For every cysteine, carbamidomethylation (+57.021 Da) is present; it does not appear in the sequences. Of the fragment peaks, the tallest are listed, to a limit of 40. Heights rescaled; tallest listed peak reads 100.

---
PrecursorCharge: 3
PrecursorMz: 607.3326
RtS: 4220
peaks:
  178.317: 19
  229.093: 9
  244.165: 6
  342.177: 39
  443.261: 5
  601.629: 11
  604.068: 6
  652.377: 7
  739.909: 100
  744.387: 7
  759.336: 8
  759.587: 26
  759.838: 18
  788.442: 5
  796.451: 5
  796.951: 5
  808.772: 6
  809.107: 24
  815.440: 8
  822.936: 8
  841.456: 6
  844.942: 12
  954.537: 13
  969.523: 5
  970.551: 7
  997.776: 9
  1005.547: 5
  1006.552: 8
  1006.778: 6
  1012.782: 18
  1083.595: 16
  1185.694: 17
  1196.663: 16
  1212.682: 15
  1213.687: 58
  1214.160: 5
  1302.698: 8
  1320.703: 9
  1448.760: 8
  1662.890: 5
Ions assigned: 739.91 y(13)++ | 796.45 y(14)++ +I | 1006.55 z(9) | 788.44 z(14)++ | 229.09 b(2) +NN | 342.18 b(3) +I | 652.38 c(6) | 815.44 c(7) +Y | 1320.70 c(12) | 1448.76 c(13) +Q | 1662.89 c(15) +TI | 1005.55 y(9)-NH3 | 796.95 y(14)++ isotope
Match: NNIPVPYTIHPGQTIR
Posterior probability: 90%
PTMs: none
Chemical formula: C82H130N24O23
Theoretical neutral mass: 1818.9741 Da
Cleavages seen: 7 of 15
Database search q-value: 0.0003
Neutral mass: 1818.976 Da
Residues whose order the peaks leave open: P4-P6, T8-G12, T14-I15

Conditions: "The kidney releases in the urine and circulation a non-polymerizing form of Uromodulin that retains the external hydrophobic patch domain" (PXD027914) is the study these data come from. Protease: trypsin. Peptides were fragmented with EThcD.